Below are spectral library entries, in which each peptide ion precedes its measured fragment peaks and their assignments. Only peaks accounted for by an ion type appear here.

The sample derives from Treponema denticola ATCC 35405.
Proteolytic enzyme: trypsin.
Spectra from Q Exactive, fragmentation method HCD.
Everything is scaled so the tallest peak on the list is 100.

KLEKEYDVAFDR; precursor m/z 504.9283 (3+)
x 120.0810 I 27 annotation imm(F) / x 129.1125 I 3 annotation imm(R) / x 136.0759 I 67 annotation imm(Y) / x 143.1180 I 6 annotation VA-CO internal / x 157.1093 I 2 annotation y1-H2O /
x 158.0922 I 11 annotation y1-NH3 / x 171.1131 I 7 annotation VA internal / x 175.1192 I 100 annotation y1 / x 215.1395 I 10 annotation LE-CO internal / x 219.1132 I 3 annotation y3++ /
x 224.1772 I 2 annotation b2-H2O / x 240.1347 I 34 annotation EK-H2O internal / x 242.1865 I 10 annotation b2 / x 243.1333 I 3 annotation LE internal / x 258.1457 I 9 annotation EK internal /
x 263.1031 I 3 annotation FD internal / x 273.1190 I 16 annotation y2-NH3 / x 279.0970 I 3 annotation YD internal / x 286.1410 I 3 annotation DVA internal / x 290.1437 I 16 annotation y2 /
x 353.2188 I 5 annotation b3-H2O / x 354.2047 I 2 annotation b3-NH3 / x 369.1767 I 3 annotation EKE-H2O internal / x 371.2291 I 8 annotation b3 / x 387.1882 I 7 annotation EKE internal /
x 420.1870 I 12 annotation y3-NH3 / x 437.2154 I 40 annotation y3 / x 491.2252 I 6 annotation y4-NH3 / x 500.2732 I 3 annotation LEKE internal / x 508.2520 I 86 annotation y4 /
x 536.2355 I 3 annotation KEYD internal / x 607.3212 I 53 annotation y5 / x 610.3596 I 3 annotation b5-H2O / x 628.3683 I 7 annotation b5 / x 722.3453 I 25 annotation y6 /
x 885.4145 I 18 annotation y7 / x 906.4553 I 6 annotation b7 / x 1014.4514 I 15 annotation y8 / x 1142.5468 I 3 annotation y9
Reliability: confident

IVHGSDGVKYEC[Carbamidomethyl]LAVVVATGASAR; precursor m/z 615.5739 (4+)
x 133.0435 I 12 annotation imm(C(cam)) / x 136.0759 I 81 annotation imm(Y) / x 143.1183 I 23 annotation AV-CO internal / x 157.1337 I 13 annotation LA-CO internal / x 158.0928 I 20 annotation y1-NH3 /
x 171.1130 I 17 annotation AV internal / x 171.1495 I 24 annotation VV-CO internal / x 173.0925 I 9 annotation AT internal / x 175.1194 I 60 annotation y1 / x 185.1292 I 25 annotation LA internal /
x 185.1651 I 75 annotation a2 / x 195.0893 I 11 annotation HG internal / x 199.1446 I 15 annotation VV internal / x 213.1602 I 37 annotation b2 / x 246.1275 I 17 annotation C[Carbamidomethyl]L-CO internal /
x 274.1227 I 11 annotation C[Carbamidomethyl]L internal / x 284.1972 I 14 annotation LAV internal / x 290.0805 I 9 annotation EC[Carbamidomethyl] internal / x 293.1137 I 12 annotation YE internal / x 308.1681 I 19 annotation y7-H2O++ /
x 316.1616 I 12 annotation y3-NH3 / x 333.1880 I 18 annotation y3 / x 345.1602 I 13 annotation C[Carbamidomethyl]LA internal / x 350.2189 I 37 annotation b3 / x 404.2263 I 23 annotation y4 /
x 407.2413 I 9 annotation b4 / x 461.2475 I 92 annotation y5 / x 494.2719 I 11 annotation b5 / x 545.2740 I 10 annotation y6-NH3 / x 562.2957 I 86 annotation y6 /
x 593.3004 I 10 annotation b11++ / x 609.2976 I 19 annotation b6 / x 633.3330 I 100 annotation y7 / x 666.3208 I 16 annotation b7 / x 714.3938 I 20 annotation y8-H2O /
x 729.8566 I 16 annotation b13++ / x 732.4006 I 58 annotation y8 / x 813.4589 I 10 annotation y9-H2O / x 814.9127 I 19 annotation b15++ / x 831.4696 I 28 annotation y9 /
x 893.4916 I 12 annotation b9 / x 930.5342 I 14 annotation y10
Reliability: confident

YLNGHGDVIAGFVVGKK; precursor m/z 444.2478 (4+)
x 120.0811 I 99 annotation imm(F) / x 129.0657 I 2 annotation AG internal / x 129.1024 I 82 annotation y1-H2O / x 130.0864 I 27 annotation y1-NH3 / x 136.0759 I 100 annotation imm(Y) /
x 147.1132 I 47 annotation y1 / x 171.1503 I 3 annotation VV-CO internal / x 177.1026 I 6 annotation GF-CO internal / x 186.1240 I 33 annotation GK internal / x 199.1441 I 1 annotation VV internal /
x 200.1402 I 2 annotation LN-CO internal / x 205.0979 I 3 annotation GF internal / x 228.1349 I 1 annotation LN internal / x 249.1602 I 20 annotation a2 / x 259.1454 I 2 annotation b2-H2O /
x 275.2083 I 8 annotation y2 / x 276.1348 I 3 annotation AGF internal / x 285.1935 I 3 annotation VGK internal / x 304.1668 I 7 annotation GFV internal / x 310.1155 I 3 annotation HGD internal /
x 332.2293 I 23 annotation y3 / x 367.1388 I 2 annotation GHGD internal / x 375.2016 I 2 annotation AGFV internal / x 409.1852 I 2 annotation HGDV internal / x 431.2987 I 34 annotation y4 /
x 530.3665 I 12 annotation y5 / x 677.4291 I 2 annotation y6 / x 734.4581 I 6 annotation y7 / x 757.3323 I 9 annotation b7 / x 805.4946 I 6 annotation y8 /
x 828.3986 I 3 annotation a8 / x 856.3979 I 15 annotation b8 / x 969.4838 I 2 annotation b9 / x 1097.5385 I 2 annotation b11
Reliability: confident

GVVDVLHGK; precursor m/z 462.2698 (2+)
x 129.1024 I 100 annotation a2 / x 147.1134 I 2 annotation y1 / x 157.0975 I 22 annotation b2 / x 186.1244 I 3 annotation y2-H2O / x 187.1081 I 8 annotation y2-NH3 /
x 195.0879 I 13 annotation HG internal / x 204.1345 I 14 annotation y2 / x 215.1030 I 10 annotation VD internal / x 223.1562 I 3 annotation LH-CO internal / x 251.1503 I 8 annotation LH internal /
x 256.1663 I 2 annotation b3 / x 308.1732 I 2 annotation LHG internal / x 314.1711 I 9 annotation VVD internal / x 323.1825 I 6 annotation y3-H2O / x 328.1872 I 2 annotation DVL internal /
x 341.1936 I 43 annotation y3 / x 350.2188 I 6 annotation VLH internal / x 371.1930 I 2 annotation b4 / x 407.2404 I 1 annotation VLHG internal / x 427.2563 I 2 annotation VDVL internal /
x 437.2520 I 5 annotation y4-NH3 / x 454.2779 I 14 annotation y4 / x 465.2455 I 7 annotation DVLH internal / x 536.3190 I 5 annotation y5-NH3 / x 553.3463 I 12 annotation y5 /
x 650.3631 I 1 annotation y6-H2O / x 668.3727 I 25 annotation y6 / x 749.4334 I 2 annotation y7-H2O / x 767.4402 I 14 annotation y7
Reliability: confident